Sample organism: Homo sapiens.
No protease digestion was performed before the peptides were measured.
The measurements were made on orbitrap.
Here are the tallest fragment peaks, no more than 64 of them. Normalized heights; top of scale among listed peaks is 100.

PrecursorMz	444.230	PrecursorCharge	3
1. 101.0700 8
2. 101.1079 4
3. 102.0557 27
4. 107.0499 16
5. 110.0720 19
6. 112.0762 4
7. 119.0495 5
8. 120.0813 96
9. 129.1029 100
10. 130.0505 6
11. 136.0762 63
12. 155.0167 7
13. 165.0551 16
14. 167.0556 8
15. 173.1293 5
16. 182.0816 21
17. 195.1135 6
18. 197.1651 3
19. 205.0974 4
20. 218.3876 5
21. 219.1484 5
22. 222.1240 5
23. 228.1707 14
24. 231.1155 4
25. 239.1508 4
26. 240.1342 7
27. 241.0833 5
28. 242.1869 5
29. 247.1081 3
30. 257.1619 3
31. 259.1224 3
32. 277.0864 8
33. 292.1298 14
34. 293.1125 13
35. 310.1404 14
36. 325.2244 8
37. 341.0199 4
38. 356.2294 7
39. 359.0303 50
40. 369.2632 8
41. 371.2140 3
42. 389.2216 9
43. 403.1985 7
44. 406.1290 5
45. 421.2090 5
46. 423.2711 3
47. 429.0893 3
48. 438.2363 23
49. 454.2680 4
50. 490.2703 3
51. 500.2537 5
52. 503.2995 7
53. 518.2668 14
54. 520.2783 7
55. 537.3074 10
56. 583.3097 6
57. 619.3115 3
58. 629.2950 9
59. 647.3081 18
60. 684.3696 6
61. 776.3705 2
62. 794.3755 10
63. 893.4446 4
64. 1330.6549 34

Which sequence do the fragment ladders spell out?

Precursor: m/z 444.230; charge: 3+; neutral mass: 1329.668 Da.

y series read C-terminus first; origin at water plus a proton (19.018):
y1 182.0816: +163.0638 = Y
y2 310.1404: +128.0588 = Q
y3 438.2363: +128.0959 = K
y4 537.3074: +99.0711 = V
y5 684.3696: +147.0622 = F
From the last y ion up to MH+: 646.31 = a gap that this step does not resolve

b series | from N-terminus | start H+ (1.007):
b2 242.1869: +241.1796 = a gap consistent with K + L/I
b3 389.2216: +147.0347 = M(+15.99)
b4 518.2668: +129.0452 = E
b5 647.3081: +129.0413 = E
b6 794.3755: +147.0674 = F
b7 893.4446: +99.0691 = V
What remains between the final b ion and the whole peptide (MH+, less water)? 419.22 = a gap that this step does not resolve

Reading, N- to C-terminus: [241.1796]M[Oxidation]EEFVKQY (unresolved stretches are given as masses).

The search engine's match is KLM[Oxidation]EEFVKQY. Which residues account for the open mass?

- KL: calculated 241.179, observed 241.1796
The whole peptide comes to 1329.664 Da, against 1329.668 measured.

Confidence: very high
Matched peaks: Q immonium 101.07, a1 101.11, E immonium 102.06, F immonium 120.08, Y immonium 136.08, y1 182.08, b3++ 195.11, internal VK 228.17, b2 242.19, internal KQ 257.16, internal M[Oxidation]E 277.09, y2-H2O 292.13, y2-NH3 293.11, y2 310.14, b3-CH4SO 325.22, internal VKQ 356.23, b3-H2O 371.21, b3 389.22, internal M[Oxidation]EE 406.13, y3-NH3 421.21, y3 438.24, b4-CH4SO 454.27, a4 490.27, b4-H2O 500.25, internal FVKQ 503.30, b4 518.27, y4-NH3 520.28, y4 537.31, b5-CH4SO 583.31, a5 619.31, b5-H2O 629.30, b5 647.31, y5 684.37, b6-H2O 776.37, b6 794.38, b7 893.44